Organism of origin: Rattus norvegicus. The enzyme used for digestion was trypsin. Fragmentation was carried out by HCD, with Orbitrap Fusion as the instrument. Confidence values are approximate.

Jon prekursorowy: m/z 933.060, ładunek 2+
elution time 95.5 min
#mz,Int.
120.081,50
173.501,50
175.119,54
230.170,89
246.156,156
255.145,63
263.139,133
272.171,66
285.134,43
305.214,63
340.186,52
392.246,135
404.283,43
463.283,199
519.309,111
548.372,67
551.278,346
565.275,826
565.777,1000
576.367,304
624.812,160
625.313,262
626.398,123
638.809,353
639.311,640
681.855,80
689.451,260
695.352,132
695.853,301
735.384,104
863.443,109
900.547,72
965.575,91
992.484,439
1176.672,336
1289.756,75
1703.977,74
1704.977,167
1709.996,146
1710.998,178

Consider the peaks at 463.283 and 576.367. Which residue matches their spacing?
The gap amounts to 113.084; the matching residue is leucine or isoleucine (L/I) at residue mass 113.084.

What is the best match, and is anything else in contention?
{"[+304.2071]-SALLPNPLELQLPR": "99%"}

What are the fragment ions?
175.119 is y1, 255.145 is y2-NH3, 272.171 is y2, 305.214 is intact tag, 340.186 is int. PLE, 392.246 is b1, 463.283 is b2, 548.372 is a3, 551.278 is int. PNPLE, 576.367 is b3, 626.398 is y5, 689.451 is b4, 900.547 is b6, 965.575 is y8, 1176.672 is y10, 1289.756 is y11